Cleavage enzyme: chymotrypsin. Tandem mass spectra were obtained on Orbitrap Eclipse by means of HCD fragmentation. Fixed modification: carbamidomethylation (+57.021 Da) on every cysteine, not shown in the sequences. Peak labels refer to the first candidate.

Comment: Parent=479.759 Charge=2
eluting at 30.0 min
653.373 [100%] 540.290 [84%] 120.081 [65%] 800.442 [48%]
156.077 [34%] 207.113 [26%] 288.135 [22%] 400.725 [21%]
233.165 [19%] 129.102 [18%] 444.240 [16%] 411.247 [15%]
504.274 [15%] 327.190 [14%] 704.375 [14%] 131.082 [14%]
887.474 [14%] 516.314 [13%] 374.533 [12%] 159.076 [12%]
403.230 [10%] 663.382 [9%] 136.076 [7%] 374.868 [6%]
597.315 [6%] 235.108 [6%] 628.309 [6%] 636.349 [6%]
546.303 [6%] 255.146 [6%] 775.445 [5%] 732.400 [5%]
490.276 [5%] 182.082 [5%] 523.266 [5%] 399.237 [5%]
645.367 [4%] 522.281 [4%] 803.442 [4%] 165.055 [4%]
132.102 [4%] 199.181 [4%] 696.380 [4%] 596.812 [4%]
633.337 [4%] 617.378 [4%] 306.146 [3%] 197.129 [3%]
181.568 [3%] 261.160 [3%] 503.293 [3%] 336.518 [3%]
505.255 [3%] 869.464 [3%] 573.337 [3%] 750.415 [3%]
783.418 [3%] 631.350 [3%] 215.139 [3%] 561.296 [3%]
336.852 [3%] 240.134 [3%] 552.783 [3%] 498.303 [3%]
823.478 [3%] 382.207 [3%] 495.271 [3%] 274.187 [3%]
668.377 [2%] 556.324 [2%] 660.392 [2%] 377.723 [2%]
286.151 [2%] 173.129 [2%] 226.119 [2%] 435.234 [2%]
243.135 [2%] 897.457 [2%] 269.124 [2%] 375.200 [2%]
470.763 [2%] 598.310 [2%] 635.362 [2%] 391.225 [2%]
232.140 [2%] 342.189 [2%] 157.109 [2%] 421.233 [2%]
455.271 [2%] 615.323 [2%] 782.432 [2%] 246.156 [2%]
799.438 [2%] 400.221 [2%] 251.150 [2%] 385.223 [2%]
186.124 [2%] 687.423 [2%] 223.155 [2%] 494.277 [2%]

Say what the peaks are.
156.077 y1 +H, 255.146 y2 +V, 411.247 y3 +R, 540.290 y4 +E, 653.373 y5 +I, 327.190 y5^2, 800.442 y6 +F, 400.725 y6^2, 887.474 y7 +S, 444.240 y7^2, 159.076 b2 +AS, 306.146 b3 +F, 704.375 b6 +IER, 803.442 b7 +V, 522.281 y4-H2O, 523.266 y4-NH3, 635.362 y5-H2O, 636.349 y5-NH3, 782.432 y6-H2O, 783.418 y6-NH3, 869.464 y7-H2O, 435.234 y7-H2O^2, 288.135 b3-H2O, 131.082 a2, 775.445 a7, 207.113 internal SF-CO, 215.139 internal IE-CO, 233.165 internal FI-CO, 235.108 internal SF, 243.135 internal IE, 261.160 internal FI, 286.151 internal ER, 385.223 internal ERV, 399.237 internal IER, 498.303 internal IERV, 546.303 internal FIER, 120.081 F immonium

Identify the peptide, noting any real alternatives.
1) ASFIERVH (very strong, 99%)

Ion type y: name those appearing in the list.
y1, y2, y3, y4, y5, y6 and y7.

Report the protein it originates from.
Neurofilament light polypeptide (NEFL, P07196), residues 102 to 109.

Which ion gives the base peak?
The signal at m/z 653.373 is annotated y5: the last 5 residues (IERVH), charge 1+.